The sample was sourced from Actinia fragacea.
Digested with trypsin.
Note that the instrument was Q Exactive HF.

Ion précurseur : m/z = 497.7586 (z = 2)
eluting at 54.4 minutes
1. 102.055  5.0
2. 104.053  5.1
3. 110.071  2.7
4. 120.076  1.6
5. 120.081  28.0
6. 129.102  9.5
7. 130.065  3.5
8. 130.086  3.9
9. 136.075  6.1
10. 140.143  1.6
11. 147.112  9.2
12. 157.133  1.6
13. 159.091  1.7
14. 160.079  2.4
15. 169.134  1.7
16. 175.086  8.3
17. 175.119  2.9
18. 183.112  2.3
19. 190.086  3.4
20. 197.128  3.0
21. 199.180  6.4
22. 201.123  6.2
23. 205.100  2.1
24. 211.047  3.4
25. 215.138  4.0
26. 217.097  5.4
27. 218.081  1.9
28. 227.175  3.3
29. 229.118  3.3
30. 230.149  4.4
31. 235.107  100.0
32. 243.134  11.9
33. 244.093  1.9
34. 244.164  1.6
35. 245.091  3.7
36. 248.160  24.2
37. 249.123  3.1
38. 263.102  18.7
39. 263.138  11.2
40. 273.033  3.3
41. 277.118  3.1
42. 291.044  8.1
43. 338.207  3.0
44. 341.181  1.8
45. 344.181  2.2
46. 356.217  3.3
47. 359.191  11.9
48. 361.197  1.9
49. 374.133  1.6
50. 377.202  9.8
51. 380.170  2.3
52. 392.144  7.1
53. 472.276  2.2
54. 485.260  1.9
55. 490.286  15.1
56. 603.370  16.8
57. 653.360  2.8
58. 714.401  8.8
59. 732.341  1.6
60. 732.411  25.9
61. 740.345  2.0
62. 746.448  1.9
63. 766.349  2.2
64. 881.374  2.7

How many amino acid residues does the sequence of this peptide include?
8 residues long.

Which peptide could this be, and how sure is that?
DFELLETK, probability 99%

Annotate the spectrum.
ion	m/z
y1	147.11
y2	248.16
y3	377.20
y4	490.29
y5	603.37
y6	732.41
b2	263.10
b3	392.14
y1-18	129.10
y1-17	130.09
y2-18	230.15
y3-18	359.19
y4-18	472.28
y6-18	714.40
b2-18	245.09
b3-18	374.13
a2	235.11
internal LL-28	199.18
internal EL-28	215.14
internal LL	227.18
internal EL	243.13
internal FE-28	249.12
internal FE	277.12
internal ELL-18	338.21
internal LET	344.18
internal ELL	356.22
internal ELLE	485.26
E immonium	102.06
F immonium	120.08

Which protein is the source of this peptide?
Uncharacterized protein LOC116292216 (LOC116292216, A0A6P8HG05, Actinia tenebrosa), residues 250 to 257.

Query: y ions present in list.
y1, y2, y3, y4, y5 and y6.